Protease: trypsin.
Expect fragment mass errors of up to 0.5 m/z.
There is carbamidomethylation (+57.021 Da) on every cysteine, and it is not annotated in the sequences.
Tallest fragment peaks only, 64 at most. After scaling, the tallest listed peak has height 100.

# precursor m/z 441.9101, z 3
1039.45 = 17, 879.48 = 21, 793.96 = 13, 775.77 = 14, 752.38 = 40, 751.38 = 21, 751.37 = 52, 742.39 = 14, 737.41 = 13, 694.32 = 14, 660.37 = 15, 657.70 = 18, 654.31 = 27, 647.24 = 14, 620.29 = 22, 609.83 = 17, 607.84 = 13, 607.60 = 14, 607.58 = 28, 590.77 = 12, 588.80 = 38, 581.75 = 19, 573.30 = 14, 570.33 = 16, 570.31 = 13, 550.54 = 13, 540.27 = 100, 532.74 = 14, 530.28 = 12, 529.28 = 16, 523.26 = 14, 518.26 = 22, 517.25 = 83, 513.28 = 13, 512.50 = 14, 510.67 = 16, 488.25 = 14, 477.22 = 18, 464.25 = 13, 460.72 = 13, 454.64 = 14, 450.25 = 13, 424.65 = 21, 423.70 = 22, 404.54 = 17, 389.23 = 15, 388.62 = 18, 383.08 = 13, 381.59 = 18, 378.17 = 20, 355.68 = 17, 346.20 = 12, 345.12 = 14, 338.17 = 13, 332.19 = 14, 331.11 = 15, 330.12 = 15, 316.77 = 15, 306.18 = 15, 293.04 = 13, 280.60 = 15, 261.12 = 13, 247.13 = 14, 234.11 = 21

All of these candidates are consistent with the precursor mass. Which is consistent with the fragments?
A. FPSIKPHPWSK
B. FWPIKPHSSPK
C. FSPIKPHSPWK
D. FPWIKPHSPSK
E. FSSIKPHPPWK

Choose A, FPSIKPHPWSK.

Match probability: 0.99
Peak annotations:
234.11 y2
517.25 y4
518.26 y4 isotope
540.27 y9²⁺
573.30 b5
588.80 y10²⁺
654.31 y5
751.37 y6
879.48 y7